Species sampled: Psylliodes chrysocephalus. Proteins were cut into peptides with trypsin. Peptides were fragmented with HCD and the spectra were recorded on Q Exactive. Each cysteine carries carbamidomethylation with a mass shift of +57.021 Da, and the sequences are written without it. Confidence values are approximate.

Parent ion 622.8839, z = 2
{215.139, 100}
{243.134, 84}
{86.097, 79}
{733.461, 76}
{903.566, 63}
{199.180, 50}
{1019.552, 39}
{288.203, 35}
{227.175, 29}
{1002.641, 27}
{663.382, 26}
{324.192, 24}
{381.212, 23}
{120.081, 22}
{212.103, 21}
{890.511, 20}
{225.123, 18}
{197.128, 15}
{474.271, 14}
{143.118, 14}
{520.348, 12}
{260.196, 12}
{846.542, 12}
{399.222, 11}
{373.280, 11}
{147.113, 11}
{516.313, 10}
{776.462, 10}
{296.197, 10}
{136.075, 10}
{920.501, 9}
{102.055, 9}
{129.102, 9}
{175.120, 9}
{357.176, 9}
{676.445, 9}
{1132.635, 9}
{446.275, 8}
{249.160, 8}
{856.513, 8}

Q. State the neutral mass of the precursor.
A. By the relation M = (m/z − 1.00728) × 2, M is 1243.753 Da.

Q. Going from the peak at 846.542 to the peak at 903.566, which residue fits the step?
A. A gap of 57.024 fits glycine (G), residue mass 57.021.

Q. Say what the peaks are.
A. 147.113 (y1 +K) | 260.196 (y2 +L) | 373.280 (y3 +L) | 520.348 (y4 +F) | 676.445 (y6 +GV) | 733.461 (y7 +G) | 846.542 (y8 +I) | 903.566 (y9 +G) | 1002.641 (y10 +V) | 243.134 (b2 +EL) | 399.222 (b4 +VG) | 129.102 (y1-H2O) | 225.123 (b2-H2O) | 324.192 (b3-H2O) | 381.212 (b4-H2O) | 102.055 (a1) | 215.139 (a2) | 86.097 (immonium L/I) | 120.081 (immonium F)

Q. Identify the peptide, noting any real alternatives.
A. ELVGIGGVFLLK
Confidence: 99%
Probably mixed in: ILENLFIDLR, charge 2, m/z 623.36; its peaks: 175.120 (y1) | 227.175 (b2) | 288.203 (y2) | 516.313 (y4) | 663.382 (y5) | 776.462 (y6) | 890.511 (y7) | 1019.552 (y8) | 1132.635 (y9)